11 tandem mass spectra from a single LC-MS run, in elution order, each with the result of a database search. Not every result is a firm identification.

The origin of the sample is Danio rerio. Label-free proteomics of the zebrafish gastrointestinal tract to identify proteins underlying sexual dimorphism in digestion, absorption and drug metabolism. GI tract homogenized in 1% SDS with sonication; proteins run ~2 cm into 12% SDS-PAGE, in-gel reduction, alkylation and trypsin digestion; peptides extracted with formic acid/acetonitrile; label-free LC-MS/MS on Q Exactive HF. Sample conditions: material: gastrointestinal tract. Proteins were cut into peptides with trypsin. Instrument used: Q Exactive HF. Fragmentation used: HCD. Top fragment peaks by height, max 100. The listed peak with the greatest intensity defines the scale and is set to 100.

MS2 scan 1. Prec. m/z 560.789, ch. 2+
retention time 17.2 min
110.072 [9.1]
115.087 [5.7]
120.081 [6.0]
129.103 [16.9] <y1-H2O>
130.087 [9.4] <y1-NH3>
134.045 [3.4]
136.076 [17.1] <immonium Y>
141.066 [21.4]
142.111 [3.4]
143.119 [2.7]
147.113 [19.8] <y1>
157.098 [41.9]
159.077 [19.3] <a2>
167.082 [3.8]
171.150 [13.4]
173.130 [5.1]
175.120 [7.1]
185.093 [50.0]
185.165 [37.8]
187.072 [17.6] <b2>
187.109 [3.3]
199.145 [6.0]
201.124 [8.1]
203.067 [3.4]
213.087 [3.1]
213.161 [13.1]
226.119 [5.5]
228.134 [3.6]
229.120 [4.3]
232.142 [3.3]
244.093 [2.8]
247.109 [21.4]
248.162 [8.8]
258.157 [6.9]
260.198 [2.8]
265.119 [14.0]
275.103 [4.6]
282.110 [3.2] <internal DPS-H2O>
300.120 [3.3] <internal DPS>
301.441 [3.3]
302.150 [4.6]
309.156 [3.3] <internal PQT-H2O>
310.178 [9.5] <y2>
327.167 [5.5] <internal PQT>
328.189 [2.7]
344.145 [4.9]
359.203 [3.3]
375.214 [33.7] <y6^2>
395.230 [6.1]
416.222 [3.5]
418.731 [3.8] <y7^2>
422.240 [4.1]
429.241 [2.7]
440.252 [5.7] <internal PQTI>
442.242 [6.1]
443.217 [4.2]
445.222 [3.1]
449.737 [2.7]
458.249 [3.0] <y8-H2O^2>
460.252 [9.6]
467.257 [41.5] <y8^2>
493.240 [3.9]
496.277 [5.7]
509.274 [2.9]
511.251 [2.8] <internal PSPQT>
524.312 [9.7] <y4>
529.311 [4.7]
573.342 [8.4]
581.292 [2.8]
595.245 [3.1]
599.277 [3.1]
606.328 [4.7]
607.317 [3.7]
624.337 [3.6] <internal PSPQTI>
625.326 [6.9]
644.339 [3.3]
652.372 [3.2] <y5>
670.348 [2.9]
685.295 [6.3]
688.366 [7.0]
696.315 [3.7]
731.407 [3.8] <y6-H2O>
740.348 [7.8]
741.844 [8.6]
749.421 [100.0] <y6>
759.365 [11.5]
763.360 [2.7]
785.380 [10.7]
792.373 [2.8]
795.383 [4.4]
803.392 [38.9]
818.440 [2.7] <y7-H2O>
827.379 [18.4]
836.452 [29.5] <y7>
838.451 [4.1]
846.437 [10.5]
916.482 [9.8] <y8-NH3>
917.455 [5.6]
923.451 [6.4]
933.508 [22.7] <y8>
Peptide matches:
  ADPSPQTIYK as its M+1 isotope, near certain

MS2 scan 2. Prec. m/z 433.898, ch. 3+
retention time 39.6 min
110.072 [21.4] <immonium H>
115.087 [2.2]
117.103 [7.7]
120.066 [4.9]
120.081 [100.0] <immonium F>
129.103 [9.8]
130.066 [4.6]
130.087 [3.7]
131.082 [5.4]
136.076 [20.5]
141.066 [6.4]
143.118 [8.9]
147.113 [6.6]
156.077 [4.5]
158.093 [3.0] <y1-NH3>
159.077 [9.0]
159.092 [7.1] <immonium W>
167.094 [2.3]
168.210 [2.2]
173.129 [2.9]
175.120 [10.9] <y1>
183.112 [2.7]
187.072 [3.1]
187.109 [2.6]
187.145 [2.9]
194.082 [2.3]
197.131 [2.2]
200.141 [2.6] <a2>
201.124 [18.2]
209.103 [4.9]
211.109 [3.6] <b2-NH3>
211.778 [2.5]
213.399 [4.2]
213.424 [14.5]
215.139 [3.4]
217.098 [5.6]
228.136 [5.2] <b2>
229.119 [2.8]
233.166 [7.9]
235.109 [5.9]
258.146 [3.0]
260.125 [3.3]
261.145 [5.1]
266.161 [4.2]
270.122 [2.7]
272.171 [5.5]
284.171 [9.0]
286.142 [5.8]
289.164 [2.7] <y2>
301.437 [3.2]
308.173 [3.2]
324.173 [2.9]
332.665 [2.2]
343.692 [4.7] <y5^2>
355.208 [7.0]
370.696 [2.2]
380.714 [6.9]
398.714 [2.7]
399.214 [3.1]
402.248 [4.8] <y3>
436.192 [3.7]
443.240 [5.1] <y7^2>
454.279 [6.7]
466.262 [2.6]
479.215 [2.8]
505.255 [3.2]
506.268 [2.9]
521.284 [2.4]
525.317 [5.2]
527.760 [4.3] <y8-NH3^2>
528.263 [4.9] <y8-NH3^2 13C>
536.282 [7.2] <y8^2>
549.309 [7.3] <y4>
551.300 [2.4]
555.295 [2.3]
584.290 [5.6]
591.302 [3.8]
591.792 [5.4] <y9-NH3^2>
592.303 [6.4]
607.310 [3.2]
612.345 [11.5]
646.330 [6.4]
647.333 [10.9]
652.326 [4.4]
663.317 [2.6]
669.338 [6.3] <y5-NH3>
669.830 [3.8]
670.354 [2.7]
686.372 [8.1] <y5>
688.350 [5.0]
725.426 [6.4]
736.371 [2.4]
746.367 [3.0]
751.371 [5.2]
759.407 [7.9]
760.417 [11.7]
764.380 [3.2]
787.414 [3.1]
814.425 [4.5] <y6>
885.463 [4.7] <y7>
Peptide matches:
  VQWAQHFINR as its M+1 isotope, near certain

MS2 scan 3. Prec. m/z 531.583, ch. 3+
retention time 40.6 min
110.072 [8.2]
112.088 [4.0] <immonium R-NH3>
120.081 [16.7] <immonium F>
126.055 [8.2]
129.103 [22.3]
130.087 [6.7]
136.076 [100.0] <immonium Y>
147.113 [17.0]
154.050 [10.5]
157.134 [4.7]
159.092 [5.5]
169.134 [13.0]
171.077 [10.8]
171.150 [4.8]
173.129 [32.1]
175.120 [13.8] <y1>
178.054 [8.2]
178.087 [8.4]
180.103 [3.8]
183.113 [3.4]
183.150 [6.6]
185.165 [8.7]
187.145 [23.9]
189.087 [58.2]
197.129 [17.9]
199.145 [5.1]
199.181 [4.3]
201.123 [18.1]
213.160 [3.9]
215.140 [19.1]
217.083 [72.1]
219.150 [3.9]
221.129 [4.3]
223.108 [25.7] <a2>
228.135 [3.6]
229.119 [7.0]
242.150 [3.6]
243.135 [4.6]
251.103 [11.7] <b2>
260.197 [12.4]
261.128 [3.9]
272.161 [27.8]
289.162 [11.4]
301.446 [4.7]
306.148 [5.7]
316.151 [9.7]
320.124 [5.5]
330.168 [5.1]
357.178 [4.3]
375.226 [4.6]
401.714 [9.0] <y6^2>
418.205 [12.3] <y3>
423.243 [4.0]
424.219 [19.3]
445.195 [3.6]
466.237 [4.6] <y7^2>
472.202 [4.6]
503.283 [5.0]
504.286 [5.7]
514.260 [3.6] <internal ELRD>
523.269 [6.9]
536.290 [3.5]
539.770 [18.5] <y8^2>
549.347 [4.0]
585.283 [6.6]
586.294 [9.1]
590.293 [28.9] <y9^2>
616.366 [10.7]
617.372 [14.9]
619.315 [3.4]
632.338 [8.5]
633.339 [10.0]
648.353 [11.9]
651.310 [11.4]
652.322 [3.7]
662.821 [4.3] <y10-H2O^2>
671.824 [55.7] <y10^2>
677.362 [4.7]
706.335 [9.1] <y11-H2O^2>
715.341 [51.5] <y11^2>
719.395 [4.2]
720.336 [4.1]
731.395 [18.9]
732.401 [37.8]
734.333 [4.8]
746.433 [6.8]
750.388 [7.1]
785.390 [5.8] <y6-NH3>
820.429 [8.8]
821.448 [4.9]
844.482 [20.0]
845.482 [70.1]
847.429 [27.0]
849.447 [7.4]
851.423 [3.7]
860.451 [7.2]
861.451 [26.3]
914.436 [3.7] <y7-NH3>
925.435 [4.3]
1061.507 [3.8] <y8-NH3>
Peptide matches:
  YSYTFELRDE[Carbamidomethyl]GR, toss-up

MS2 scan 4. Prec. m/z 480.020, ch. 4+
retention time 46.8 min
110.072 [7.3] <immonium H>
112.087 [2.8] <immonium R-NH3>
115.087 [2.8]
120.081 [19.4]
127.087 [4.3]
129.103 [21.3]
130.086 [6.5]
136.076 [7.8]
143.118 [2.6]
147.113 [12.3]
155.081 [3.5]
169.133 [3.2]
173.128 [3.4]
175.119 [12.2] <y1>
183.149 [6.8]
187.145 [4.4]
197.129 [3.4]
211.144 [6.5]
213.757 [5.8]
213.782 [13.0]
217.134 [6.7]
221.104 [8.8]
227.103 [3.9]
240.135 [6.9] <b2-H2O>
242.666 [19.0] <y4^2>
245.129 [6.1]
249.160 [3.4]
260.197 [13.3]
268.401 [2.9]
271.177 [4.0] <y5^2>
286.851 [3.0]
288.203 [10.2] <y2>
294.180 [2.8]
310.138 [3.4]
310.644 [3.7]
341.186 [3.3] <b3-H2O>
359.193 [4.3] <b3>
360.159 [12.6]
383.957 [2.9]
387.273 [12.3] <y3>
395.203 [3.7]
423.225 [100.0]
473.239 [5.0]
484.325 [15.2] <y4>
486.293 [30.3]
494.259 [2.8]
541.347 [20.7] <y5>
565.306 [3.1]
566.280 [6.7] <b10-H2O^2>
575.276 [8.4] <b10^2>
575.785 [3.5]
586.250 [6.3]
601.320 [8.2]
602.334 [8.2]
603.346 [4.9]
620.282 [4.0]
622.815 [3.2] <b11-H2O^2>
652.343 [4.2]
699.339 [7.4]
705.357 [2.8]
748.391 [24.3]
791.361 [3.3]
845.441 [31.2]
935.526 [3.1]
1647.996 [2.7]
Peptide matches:
  EKTPEEQHLGILGPVIR as its M+1 isotope, very likely

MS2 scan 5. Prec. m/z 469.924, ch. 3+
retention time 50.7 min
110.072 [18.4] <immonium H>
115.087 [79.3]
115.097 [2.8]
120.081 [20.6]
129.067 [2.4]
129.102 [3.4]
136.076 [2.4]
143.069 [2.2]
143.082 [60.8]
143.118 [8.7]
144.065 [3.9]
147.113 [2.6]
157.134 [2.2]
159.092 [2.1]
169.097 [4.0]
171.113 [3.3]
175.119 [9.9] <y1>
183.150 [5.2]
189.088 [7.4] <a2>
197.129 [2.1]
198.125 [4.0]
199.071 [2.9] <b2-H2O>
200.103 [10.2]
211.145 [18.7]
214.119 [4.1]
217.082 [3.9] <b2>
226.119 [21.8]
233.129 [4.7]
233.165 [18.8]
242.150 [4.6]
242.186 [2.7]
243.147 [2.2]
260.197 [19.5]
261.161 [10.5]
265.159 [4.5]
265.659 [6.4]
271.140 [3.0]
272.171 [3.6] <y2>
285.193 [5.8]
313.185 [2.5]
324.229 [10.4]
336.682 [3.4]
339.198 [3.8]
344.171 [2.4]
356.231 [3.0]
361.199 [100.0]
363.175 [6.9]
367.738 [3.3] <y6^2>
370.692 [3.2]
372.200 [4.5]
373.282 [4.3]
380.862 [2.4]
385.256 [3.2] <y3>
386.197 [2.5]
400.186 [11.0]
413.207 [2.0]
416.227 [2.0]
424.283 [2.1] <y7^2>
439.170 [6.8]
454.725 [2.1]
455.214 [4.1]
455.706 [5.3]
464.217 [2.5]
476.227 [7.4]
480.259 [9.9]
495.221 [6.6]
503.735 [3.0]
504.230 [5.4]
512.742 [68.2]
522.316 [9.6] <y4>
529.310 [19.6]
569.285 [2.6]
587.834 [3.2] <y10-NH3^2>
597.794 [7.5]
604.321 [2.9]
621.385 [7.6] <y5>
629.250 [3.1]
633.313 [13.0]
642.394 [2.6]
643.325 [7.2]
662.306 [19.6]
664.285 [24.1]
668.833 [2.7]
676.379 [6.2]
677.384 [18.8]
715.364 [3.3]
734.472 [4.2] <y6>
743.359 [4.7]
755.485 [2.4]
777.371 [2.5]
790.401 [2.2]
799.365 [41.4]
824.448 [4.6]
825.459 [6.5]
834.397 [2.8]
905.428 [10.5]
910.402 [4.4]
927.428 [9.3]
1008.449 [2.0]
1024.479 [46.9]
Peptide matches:
  DTQTDIIVHLPR, very likely

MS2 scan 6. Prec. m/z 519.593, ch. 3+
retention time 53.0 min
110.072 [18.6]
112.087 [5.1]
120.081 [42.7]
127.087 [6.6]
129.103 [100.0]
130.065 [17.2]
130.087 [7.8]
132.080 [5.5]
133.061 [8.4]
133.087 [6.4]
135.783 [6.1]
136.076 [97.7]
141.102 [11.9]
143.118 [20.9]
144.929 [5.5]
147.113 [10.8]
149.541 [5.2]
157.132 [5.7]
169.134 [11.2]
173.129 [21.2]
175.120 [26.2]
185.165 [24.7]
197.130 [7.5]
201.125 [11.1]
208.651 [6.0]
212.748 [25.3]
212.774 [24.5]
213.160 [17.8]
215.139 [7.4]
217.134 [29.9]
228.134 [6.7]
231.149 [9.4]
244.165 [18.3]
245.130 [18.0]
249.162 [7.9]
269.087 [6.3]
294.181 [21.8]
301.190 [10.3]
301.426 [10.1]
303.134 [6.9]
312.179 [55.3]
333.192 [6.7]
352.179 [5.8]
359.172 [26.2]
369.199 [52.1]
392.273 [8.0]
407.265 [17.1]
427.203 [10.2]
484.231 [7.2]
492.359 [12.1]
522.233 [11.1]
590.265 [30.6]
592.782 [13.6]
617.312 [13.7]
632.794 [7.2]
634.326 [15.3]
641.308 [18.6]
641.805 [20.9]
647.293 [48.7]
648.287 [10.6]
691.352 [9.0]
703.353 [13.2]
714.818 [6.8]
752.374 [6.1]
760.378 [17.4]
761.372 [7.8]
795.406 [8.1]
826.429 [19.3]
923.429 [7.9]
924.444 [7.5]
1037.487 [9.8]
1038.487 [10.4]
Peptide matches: unidentified

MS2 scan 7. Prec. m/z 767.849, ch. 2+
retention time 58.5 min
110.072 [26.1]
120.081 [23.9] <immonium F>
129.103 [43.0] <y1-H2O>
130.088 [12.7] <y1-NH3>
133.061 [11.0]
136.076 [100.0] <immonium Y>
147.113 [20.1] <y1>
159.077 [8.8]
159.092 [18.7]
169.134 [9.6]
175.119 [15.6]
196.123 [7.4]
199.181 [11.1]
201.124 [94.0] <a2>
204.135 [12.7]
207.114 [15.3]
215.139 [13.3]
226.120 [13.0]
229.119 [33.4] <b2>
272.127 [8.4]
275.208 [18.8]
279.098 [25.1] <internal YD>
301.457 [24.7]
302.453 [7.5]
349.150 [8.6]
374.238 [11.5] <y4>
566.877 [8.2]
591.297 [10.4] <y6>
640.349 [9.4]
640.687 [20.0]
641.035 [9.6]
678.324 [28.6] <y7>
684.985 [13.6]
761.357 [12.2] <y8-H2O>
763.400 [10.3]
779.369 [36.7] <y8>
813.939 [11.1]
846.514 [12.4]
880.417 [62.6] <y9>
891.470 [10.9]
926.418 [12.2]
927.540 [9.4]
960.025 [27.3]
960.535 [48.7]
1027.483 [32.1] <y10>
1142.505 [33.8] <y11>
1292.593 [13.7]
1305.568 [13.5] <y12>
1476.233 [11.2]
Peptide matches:
  DIYDFTTSGC[Carbamidomethyl]GGLK as its M+1 isotope, near certain

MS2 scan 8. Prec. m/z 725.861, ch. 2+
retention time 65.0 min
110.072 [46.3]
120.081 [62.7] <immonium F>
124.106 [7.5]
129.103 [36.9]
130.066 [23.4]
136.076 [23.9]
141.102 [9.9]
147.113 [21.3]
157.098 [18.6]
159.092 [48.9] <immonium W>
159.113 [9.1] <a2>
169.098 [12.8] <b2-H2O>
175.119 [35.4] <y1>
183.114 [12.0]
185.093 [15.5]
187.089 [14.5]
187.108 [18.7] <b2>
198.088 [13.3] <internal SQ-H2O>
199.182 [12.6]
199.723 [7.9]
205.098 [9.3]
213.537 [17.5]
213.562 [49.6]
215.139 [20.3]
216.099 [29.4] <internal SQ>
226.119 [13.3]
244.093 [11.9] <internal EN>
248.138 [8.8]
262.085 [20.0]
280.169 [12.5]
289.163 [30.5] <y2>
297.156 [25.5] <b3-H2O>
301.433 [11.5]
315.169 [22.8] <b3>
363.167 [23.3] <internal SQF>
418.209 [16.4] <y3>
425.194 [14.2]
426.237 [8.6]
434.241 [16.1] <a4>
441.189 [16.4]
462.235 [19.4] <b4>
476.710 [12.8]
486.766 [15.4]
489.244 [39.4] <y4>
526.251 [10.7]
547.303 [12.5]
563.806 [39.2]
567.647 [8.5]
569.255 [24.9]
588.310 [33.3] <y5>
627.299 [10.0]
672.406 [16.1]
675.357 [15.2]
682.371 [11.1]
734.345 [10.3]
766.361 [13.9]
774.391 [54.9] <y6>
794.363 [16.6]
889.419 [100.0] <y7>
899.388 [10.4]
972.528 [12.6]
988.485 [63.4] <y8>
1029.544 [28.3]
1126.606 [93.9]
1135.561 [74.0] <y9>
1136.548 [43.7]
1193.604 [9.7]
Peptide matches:
  VSQFVDWVAENR as its M+1 isotope, near certain

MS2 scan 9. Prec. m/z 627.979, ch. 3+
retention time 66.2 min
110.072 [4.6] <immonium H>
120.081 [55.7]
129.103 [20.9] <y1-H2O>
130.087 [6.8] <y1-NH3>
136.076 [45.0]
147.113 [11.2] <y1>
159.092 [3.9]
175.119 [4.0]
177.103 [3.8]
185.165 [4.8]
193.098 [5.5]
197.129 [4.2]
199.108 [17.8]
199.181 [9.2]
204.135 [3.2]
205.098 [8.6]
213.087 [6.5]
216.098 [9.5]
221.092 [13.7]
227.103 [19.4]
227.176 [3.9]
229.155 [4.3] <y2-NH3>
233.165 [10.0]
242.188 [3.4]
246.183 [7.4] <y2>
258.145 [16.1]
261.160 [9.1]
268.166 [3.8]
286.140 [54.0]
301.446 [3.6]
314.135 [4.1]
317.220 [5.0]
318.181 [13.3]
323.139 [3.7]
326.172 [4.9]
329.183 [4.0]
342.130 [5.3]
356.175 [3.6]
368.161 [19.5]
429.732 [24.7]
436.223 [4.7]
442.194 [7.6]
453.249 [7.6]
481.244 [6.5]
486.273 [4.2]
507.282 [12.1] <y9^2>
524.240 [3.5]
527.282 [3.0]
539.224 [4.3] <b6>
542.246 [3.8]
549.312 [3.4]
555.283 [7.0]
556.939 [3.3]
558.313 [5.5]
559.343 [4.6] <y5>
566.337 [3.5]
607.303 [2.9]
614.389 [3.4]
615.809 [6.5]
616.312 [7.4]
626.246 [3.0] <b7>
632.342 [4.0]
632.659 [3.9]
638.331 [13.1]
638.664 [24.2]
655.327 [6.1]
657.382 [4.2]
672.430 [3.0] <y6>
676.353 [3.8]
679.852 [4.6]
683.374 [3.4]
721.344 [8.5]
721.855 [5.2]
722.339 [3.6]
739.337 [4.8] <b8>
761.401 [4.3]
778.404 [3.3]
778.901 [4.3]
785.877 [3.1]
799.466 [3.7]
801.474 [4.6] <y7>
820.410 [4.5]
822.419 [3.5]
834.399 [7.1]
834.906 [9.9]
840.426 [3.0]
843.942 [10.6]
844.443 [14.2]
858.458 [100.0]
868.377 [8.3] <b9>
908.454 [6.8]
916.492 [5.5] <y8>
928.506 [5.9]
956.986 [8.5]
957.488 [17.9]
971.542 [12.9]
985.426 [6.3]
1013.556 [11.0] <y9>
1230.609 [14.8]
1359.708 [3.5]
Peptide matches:
  GSDHAASLEPDELAELVK as its M+1 isotope, very likely

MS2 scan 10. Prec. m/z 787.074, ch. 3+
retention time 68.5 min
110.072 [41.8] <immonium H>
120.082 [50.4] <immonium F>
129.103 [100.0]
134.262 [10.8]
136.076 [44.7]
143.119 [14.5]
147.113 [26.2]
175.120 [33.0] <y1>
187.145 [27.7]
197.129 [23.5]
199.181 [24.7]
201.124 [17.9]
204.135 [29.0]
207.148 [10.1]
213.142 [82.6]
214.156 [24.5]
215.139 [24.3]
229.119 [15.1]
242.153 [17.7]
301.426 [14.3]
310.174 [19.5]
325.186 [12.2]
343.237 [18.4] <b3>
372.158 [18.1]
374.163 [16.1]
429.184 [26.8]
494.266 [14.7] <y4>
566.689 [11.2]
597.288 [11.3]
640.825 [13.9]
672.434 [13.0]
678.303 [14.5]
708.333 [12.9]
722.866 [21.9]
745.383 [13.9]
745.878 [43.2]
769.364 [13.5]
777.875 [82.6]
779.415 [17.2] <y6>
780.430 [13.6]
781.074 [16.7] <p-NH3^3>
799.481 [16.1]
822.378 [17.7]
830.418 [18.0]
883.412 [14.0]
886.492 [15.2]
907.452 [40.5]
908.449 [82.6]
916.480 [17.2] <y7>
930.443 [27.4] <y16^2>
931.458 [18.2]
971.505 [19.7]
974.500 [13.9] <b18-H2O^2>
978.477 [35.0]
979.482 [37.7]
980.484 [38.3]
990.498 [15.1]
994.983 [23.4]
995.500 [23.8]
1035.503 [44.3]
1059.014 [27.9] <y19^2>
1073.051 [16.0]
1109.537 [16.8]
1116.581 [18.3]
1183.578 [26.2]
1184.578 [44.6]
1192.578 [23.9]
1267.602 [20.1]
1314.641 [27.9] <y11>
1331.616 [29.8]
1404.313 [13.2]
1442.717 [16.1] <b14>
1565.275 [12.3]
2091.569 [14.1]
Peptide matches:
  KITGVSIQGC[Carbamidomethyl]PTAEHWVTAFR as its M+1 isotope, very likely

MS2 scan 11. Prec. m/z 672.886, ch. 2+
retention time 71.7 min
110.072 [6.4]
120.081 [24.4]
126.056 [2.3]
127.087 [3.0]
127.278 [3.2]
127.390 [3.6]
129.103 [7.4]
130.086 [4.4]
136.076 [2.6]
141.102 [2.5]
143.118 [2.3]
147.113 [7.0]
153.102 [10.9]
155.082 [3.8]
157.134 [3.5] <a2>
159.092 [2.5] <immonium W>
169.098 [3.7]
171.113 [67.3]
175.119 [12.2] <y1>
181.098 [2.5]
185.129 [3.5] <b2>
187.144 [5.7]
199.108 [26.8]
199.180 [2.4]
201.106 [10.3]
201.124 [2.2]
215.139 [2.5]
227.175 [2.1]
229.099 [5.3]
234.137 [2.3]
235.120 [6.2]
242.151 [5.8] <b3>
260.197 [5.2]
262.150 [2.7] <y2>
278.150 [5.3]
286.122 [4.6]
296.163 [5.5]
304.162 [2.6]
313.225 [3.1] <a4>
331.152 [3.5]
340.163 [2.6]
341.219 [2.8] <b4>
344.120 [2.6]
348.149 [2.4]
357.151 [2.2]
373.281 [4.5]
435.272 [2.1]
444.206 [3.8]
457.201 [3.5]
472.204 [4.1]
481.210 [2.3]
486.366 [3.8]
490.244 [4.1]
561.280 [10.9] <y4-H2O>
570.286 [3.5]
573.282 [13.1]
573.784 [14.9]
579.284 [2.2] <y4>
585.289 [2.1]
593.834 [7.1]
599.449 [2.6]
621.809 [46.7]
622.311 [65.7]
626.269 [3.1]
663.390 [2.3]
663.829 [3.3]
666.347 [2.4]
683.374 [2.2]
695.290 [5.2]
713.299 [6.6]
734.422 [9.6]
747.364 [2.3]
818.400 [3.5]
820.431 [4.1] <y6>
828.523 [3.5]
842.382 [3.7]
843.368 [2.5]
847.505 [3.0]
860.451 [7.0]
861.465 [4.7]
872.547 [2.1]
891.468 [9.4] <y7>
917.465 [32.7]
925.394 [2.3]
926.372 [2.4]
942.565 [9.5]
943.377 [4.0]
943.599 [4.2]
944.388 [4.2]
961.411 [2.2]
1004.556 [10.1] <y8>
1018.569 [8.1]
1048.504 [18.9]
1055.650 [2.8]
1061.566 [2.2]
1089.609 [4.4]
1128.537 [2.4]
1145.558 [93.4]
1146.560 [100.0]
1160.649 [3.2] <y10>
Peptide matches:
  ALGVLAQLVW[Dioxidation]SR, toss-up